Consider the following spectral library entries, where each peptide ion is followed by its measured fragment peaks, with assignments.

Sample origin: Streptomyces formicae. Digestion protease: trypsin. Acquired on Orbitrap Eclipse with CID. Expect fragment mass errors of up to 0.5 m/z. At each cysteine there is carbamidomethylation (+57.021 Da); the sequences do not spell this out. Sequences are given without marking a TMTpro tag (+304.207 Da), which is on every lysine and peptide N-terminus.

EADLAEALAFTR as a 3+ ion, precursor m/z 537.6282
mass=276.2;height=9 = y2
mass=367.2;height=9
mass=402.8;height=33 = b5(2+)
mass=404.2;height=8 = y7(2+)
mass=405.2;height=7
mass=411.2;height=4
mass=423.3;height=63 = y3
mass=424.2;height=9 = y3+i
mass=431.3;height=3
mass=431.8;height=4
mass=439.7;height=5 = y8(2+)
mass=444.7;height=4
mass=446.7;height=21
mass=447.2;height=8
mass=451.3;height=10
mass=452.3;height=4
mass=463.8;height=6
mass=464.3;height=6
mass=466.8;height=5
mass=467.3;height=44 = b6(2+)
mass=467.8;height=9
mass=473.3;height=5
mass=476.2;height=4 = y4-H2O
mass=477.1;height=4
mass=480.3;height=3
mass=487.8;height=23
mass=488.3;height=20
mass=493.3;height=9
mass=493.9;height=4 = b7-H2O(2+)
mass=494.3;height=55 = y4
mass=495.2;height=12 = y4+i
mass=502.3;height=10
mass=502.8;height=95 = b7(2+)
mass=503.4;height=23
mass=516.5;height=5
mass=517.1;height=6
mass=518.3;height=7
mass=519.4;height=9
mass=523.9;height=3
mass=525.6;height=11
mass=526.0;height=8
mass=528.3;height=5
mass=528.8;height=22
mass=557.2;height=6
mass=558.7;height=4
mass=559.3;height=61 = b8(2+)
mass=559.9;height=14
mass=571.3;height=4
mass=580.6;height=4
mass=594.9;height=100 = b9(2+)
mass=595.4;height=27
mass=607.4;height=29 = y5
mass=608.4;height=7 = y5+i
mass=620.3;height=6 = b3
mass=668.3;height=15 = b10(2+)
mass=668.9;height=5
mass=678.4;height=13 = y6
mass=718.8;height=12 = b11(2+)
mass=719.4;height=8
mass=733.5;height=13 = b4
mass=804.5;height=11 = b5
mass=807.5;height=6 = y7
mass=861.5;height=4 = y8-NH3
mass=1004.5;height=9 = b7
Conf.: 0.99

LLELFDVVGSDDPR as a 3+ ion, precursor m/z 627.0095
mass=263.0;height=3
mass=272.1;height=20 = y2
mass=273.1;height=3
mass=387.3;height=9 = y3
mass=451.3;height=2
mass=460.8;height=10 = b5(2+)
mass=461.3;height=4
mass=496.2;height=2
mass=502.2;height=9 = y4
mass=512.3;height=2
mass=513.2;height=5
mass=518.3;height=20 = b6(2+)
mass=518.8;height=6
mass=521.2;height=7
mass=548.4;height=3
mass=550.5;height=2
mass=553.3;height=3
mass=553.8;height=9 = y10(2+)
mass=554.4;height=2
mass=562.8;height=5
mass=567.2;height=6
mass=567.9;height=100 = b7(2+)
mass=568.4;height=35
mass=570.7;height=3
mass=577.8;height=17
mass=578.4;height=4
mass=584.3;height=3
mass=589.3;height=23 = y5
mass=590.2;height=6 = y5+i
mass=591.3;height=4
mass=599.4;height=3
mass=603.4;height=3
mass=606.1;height=2
mass=609.2;height=16
mass=610.3;height=4
mass=615.3;height=2
mass=616.9;height=4
mass=617.4;height=52 = b8(2+)
mass=618.1;height=21
mass=645.3;height=2
mass=646.2;height=88 = y6
mass=647.4;height=10 = y6+i
mass=660.4;height=6 = b3
mass=675.4;height=3
mass=689.4;height=13 = b10(2+)
mass=689.9;height=4
mass=727.4;height=3
mass=745.3;height=28 = y7
mass=746.4;height=10 = y7+i
mass=773.6;height=13 = b4
mass=795.3;height=5
mass=795.6;height=3
mass=796.0;height=4
mass=804.4;height=5 = b12(2+)
mass=804.9;height=3
mass=844.5;height=4 = y8
mass=920.5;height=3 = b5
mass=959.5;height=3 = y9
mass=1035.6;height=17 = b6
mass=1036.5;height=6 = b6+i
mass=1041.6;height=2
mass=1134.6;height=5 = b7
mass=1154.6;height=2
mass=1233.8;height=3 = b8
Conf.: 0.99

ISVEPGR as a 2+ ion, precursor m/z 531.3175
mass=175.0;height=4 = y1
mass=269.1;height=2
mass=272.2;height=2
mass=305.2;height=3
mass=312.1;height=7 = y3-NH3
mass=323.2;height=2
mass=328.8;height=2
mass=329.2;height=70 = y3
mass=329.6;height=4
mass=330.1;height=2
mass=390.4;height=2 = a1
mass=407.2;height=2
mass=417.2;height=2
mass=418.3;height=10 = b1
mass=458.2;height=2
mass=459.1;height=2
mass=472.9;height=2
mass=478.6;height=2
mass=481.8;height=2
mass=484.8;height=2
mass=488.0;height=1
mass=496.5;height=71
mass=497.3;height=3
mass=500.8;height=2
mass=504.8;height=9
mass=505.2;height=9 = b2
mass=508.3;height=2
mass=509.2;height=2
mass=509.9;height=8
mass=510.4;height=10
mass=513.3;height=4
mass=513.6;height=2
mass=514.3;height=2
mass=514.8;height=2
mass=516.3;height=3
mass=519.3;height=1
mass=519.9;height=2
mass=520.3;height=3
mass=521.6;height=2
mass=522.3;height=18 = prec-H2O(2+)
mass=522.9;height=5
mass=525.3;height=2
mass=557.2;height=2
mass=586.5;height=2
mass=604.4;height=5 = b3
mass=644.4;height=13 = y6
mass=705.5;height=5 = a4
mass=733.0;height=2
mass=733.5;height=100 = b4
mass=734.2;height=2
mass=734.7;height=2
mass=790.3;height=2
mass=832.5;height=3
mass=886.4;height=2
mass=887.6;height=5 = b6
mass=900.5;height=12
mass=901.6;height=20
mass=902.5;height=7
mass=903.5;height=14
mass=904.5;height=26
mass=905.6;height=9
mass=906.5;height=8
mass=907.6;height=8
mass=931.5;height=2
Conf.: 0.90

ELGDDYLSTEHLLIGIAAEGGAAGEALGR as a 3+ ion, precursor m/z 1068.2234
mass=782.8;height=30 = b11(2+)
mass=783.4;height=42
mass=784.0;height=35
mass=826.0;height=10
mass=834.5;height=14 = b5
mass=835.4;height=10 = b5+i
mass=839.4;height=37 = b12(2+)
mass=839.9;height=69
mass=840.6;height=58
mass=858.5;height=36 = y10
mass=859.5;height=28
mass=860.5;height=10
mass=896.0;height=41 = b13(2+)
mass=896.5;height=92
mass=897.2;height=84
mass=947.6;height=25
mass=952.5;height=29 = b14(2+)
mass=953.0;height=85
mass=953.5;height=71
mass=954.1;height=24
mass=981.0;height=17 = b15(2+)
mass=981.5;height=55
mass=982.0;height=36
mass=982.5;height=11
mass=987.5;height=21 = y11
mass=988.5;height=17
mass=1024.1;height=10
mass=1024.6;height=11
mass=1037.6;height=10 = b16(2+)
mass=1038.1;height=35
mass=1038.6;height=24
mass=1039.2;height=12
mass=1058.5;height=27 = y12
mass=1059.5;height=22 = y12+i
mass=1109.1;height=17 = b18(2+)
mass=1109.7;height=21
mass=1129.6;height=47 = y13
mass=1130.5;height=45
mass=1131.5;height=20
mass=1173.7;height=22
mass=1174.1;height=33
mass=1174.6;height=12
mass=1202.6;height=11
mass=1242.8;height=20 = y14 or y25(2+)
mass=1243.8;height=31
mass=1266.6;height=19
mass=1299.7;height=71 = y15
mass=1300.7;height=100
mass=1301.7;height=57
mass=1302.2;height=22
mass=1302.8;height=15
mass=1395.3;height=13
mass=1412.8;height=28 = y16
mass=1413.8;height=39
mass=1414.8;height=25
mass=1427.7;height=16 = b10
mass=1428.7;height=20
mass=1429.7;height=13
mass=1430.7;height=10
mass=1487.2;height=17
mass=1525.8;height=30 = y17
mass=1526.8;height=35 = y17+i
mass=1527.8;height=21
mass=1640.0;height=10
Conf.: 0.99

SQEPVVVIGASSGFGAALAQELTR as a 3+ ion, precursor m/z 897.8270
mass=276.2;height=14 = y2
mass=451.3;height=16 = y8(2+)
mass=472.8;height=26 = b6(2+)
mass=518.3;height=35 = y4
mass=522.4;height=52
mass=578.9;height=31
mass=579.5;height=14
mass=607.4;height=41
mass=607.9;height=18
mass=612.0;height=28
mass=635.3;height=14
mass=642.9;height=66
mass=646.4;height=70 = y5
mass=647.3;height=21 = y5+i
mass=649.4;height=19 = b3
mass=677.4;height=15
mass=686.4;height=58
mass=694.4;height=14
mass=706.4;height=13
mass=717.4;height=100 = y6
mass=718.3;height=21 = y6+i
mass=720.9;height=17 = b12-H2O(2+)
mass=742.3;height=23
mass=749.5;height=50 = b13-H2O(2+)
mass=830.5;height=69 = y7
mass=831.4;height=18 = y7+i
mass=831.9;height=41 = b14(2+)
mass=832.4;height=32
mass=845.5;height=30 = b5
mass=860.5;height=27 = b15(2+)
mass=861.1;height=14
mass=863.1;height=15
mass=880.1;height=19
mass=901.6;height=13 = y8
mass=931.5;height=55 = b17(2+)
mass=932.1;height=47
mass=944.6;height=46 = b6
mass=972.6;height=30 = y9
mass=988.1;height=73 = b18(2+)
mass=988.6;height=53
mass=1023.6;height=49
mass=1024.1;height=50 = b19(2+)
mass=1029.6;height=81 = y10
mass=1030.7;height=22 = y10+i
mass=1043.6;height=66 = b7
mass=1044.6;height=24 = b7+i
mass=1085.6;height=14
mass=1144.6;height=26
mass=1152.2;height=44 = b21(2+)
mass=1152.7;height=37
mass=1156.7;height=79 = b8
mass=1157.7;height=30 = b8+i
mass=1176.7;height=25 = y11
mass=1177.6;height=13 = y11+i
mass=1208.6;height=48
mass=1209.1;height=51 = b22(2+)
mass=1213.7;height=16 = b9
mass=1233.7;height=41 = y12
mass=1234.6;height=17 = y12+i
mass=1259.2;height=22
mass=1259.7;height=31 = b23(2+)
mass=1284.8;height=35 = b10
mass=1320.7;height=15 = y13
mass=1371.7;height=21 = b11
Conf.: 0.99